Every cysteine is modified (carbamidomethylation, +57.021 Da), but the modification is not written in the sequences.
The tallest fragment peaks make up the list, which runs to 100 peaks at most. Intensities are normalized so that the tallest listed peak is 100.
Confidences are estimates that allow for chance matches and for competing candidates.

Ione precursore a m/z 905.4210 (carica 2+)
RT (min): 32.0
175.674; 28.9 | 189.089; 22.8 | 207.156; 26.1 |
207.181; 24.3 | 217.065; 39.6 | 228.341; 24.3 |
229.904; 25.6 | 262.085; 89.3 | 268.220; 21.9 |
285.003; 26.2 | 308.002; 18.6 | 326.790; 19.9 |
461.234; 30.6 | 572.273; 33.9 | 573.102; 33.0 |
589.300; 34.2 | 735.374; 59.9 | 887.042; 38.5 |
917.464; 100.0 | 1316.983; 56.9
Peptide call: M[Oxidation]NTSTDNISLQQANEK (confidence 90%)
Modifications: oxidation on M1
Monoisotopic mass: 1808.8211 Da
Precursor error: +3.5 ppm
Cleavages seen: 4 of 15
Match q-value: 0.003
From protein: Inner membrane protein YbhL (HMPREF9195_00307, A0AA87TH44)
Residues: 1-16
Neutral mass: 1808.827 Da
Stretches of unproven order: M1-N2, T3-I8, S9-Q11, A13-K16
Peak annotations:
ion	m/z
b2	262.085
y4	461.234
y5-NH3	572.273
y5	589.300
y8	917.464

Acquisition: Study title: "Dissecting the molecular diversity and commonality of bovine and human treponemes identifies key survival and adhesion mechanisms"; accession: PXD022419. Conditions of this sample: material: cell pellet. The protein sample was treated with trypsin for digestion. Instrument | Q Exactive.